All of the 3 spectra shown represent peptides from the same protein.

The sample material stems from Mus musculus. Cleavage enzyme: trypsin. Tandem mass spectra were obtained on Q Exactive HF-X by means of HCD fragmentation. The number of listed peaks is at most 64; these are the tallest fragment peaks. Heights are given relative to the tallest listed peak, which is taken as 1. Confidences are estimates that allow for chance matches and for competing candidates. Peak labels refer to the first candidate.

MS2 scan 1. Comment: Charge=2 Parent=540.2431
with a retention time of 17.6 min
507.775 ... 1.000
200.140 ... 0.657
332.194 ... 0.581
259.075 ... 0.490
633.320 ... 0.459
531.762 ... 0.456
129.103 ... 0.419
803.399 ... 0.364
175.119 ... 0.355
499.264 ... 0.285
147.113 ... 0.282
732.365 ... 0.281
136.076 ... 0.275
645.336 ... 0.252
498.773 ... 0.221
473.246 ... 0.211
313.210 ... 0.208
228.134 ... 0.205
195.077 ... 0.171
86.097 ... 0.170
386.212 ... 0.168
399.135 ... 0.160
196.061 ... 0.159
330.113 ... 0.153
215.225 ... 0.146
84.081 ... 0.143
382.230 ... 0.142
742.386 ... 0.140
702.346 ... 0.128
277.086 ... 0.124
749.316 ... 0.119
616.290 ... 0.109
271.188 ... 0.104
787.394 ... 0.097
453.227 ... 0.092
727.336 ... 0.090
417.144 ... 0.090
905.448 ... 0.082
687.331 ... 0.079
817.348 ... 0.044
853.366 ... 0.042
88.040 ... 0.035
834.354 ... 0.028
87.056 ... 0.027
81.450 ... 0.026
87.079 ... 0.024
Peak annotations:
175.12: y1
386.21: y4
473.25: y5
645.34: y7
732.37: y8
803.40: y9
277.09: b2
259.08: b2-H2O
330.11: b3-H2O
417.14: b4-H2O
Proposed sequence: EM[Oxidation]ASATSGPGR
How sure: 99%
Other candidates: none found

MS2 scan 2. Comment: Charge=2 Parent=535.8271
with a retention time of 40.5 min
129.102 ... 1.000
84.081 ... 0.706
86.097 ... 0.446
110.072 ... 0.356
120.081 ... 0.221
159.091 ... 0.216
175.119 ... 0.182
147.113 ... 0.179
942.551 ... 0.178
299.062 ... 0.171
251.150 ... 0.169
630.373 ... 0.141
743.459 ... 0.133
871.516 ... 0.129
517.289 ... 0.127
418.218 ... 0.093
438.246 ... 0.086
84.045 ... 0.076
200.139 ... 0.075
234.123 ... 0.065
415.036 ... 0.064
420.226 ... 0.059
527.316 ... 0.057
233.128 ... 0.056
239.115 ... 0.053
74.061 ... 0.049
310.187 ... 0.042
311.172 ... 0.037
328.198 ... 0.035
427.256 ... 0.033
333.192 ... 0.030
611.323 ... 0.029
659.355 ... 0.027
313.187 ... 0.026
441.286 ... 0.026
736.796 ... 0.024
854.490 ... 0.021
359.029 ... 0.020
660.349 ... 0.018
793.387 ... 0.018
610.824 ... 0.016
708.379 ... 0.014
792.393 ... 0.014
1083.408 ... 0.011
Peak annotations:
175.12: y1
418.22: y3
517.29: y4
630.37: y5
743.46: y6
871.52: y7
942.55: y8
200.14: b2
328.20: b3
441.29: b4
854.49: y7-NH3
310.19: b3-H2O
311.17: b3-NH3
527.32: parent-NH3++
313.19: int. AQL
84.05: imm(Q-NH3)
84.08: imm(K-NH3)
86.10: imm(L/I)
159.09: imm(W)
Proposed sequence: KAQLIVGWR
How sure: 99%
Other candidates: none found

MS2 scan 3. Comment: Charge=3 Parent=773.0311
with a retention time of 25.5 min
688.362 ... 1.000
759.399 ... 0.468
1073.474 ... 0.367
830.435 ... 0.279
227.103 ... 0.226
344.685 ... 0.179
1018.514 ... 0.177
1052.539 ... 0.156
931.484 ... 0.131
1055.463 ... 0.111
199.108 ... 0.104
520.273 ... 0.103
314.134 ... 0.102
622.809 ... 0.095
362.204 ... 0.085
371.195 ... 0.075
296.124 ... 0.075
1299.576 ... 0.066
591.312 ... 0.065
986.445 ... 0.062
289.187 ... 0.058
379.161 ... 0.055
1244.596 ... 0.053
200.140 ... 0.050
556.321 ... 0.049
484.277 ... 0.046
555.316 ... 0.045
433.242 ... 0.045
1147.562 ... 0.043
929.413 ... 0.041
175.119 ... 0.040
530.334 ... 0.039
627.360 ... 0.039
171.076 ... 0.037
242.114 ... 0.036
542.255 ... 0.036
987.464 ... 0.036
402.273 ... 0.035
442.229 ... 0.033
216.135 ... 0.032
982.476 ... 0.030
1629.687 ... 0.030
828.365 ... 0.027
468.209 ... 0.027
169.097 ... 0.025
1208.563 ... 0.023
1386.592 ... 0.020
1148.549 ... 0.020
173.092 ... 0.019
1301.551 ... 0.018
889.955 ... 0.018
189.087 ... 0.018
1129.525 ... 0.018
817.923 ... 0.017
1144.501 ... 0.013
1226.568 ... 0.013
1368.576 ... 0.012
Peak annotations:
362.20: y3
433.24: y4
520.27: y5
591.31: y6
688.36: y7
344.69: y7++
759.40: y8
830.44: y9
931.48: y10
1018.51: y11
1147.56: y12
1244.60: y13
622.81: y13++
200.14: b2
828.37: b8
929.41: b9
986.45: b10
1073.47: b11
1299.58: b13
1386.59: b14
173.09: y3-NH3++
371.20: y8-H2O++
169.10: b4-NH3++
1055.46: b11-H2O
1368.58: b14-H2O
171.08: int. ST-H2O
189.09: int. ST
199.11: int. PE-CO
227.10: int. PE
242.11: int. GSP
296.12: int. SPE-H2O
314.13: int. SPE
542.26: int. PASASQ
Proposed sequence: AKGPEEESTGSPESTAAPASASQK
How sure: 99%
Other candidates: none found

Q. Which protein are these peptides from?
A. Kinesin-like protein KIF22 (Kif22, Q3V300).

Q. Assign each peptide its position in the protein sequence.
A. EMASATSGPGR (13-23), AKGPEEESTGSPESTAAPASASQK (397-420), KAQLIVGWR (609-617).

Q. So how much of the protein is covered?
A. 7% of the protein: 44 of 660 residues.